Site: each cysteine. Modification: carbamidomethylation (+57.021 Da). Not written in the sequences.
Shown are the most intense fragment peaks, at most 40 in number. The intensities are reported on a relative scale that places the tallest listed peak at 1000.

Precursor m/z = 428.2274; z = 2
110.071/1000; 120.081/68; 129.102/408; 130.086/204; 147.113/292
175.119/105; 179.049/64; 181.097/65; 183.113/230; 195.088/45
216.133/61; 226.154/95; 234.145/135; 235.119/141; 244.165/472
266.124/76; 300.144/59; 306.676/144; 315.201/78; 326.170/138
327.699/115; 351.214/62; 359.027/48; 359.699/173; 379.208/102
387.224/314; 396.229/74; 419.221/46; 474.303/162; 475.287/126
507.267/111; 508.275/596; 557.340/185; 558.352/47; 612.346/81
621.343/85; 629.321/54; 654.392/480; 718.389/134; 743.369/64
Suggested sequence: HPM[+15.9949]LVSR
Estimated probability: 98%
Also possible: none close
Mods: oxidation on M3 | Formula: C36H62N12O10S | Calculated mass: 854.4433 Da | Precursor error: -3.5 ppm | Backbone bonds with an ion: 4 of 6 | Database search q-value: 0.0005 | Source protein: ATP synthase gamma chain (atpG, A0A0D7XMK1) | Position in protein: 65-71 | Species: Bacillus amyloliquefaciens | Order not shown by the fragments: L4-S6
Fragment matches: y1 (175.119); y4 (474.303); y5 (621.343); y6 (718.389); y6++ (359.699); b2 (235.119); y5-CH4SO (557.340); y6-CH4SO (654.392); y6-CH4SO++ (327.699); precursor-CH4SO++ (396.229); precursor-H2O++ (419.221); immonium H (110.071)

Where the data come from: Species sampled: Bacillus amyloliquefaciens. Culture supernatant proteins precipitated with ammonium sulfate, FASP digestion with trypsin, C18 desalting; nanoLC-MS/MS on C18 (60 min gradient) with Q Exactive, positive mode, data-dependent top10 HCD. Sample details: strain: Ba168 (CGMCC 6462); material: culture supernatant proteins; medium: inorganic nitrogen medium (glucose, ammonium sulfate); time: 72 h; extract: ammonium sulfate precipitate, tryptic digest. Protein digestion was performed with trypsin. Analysis was carried out on Q Exactive.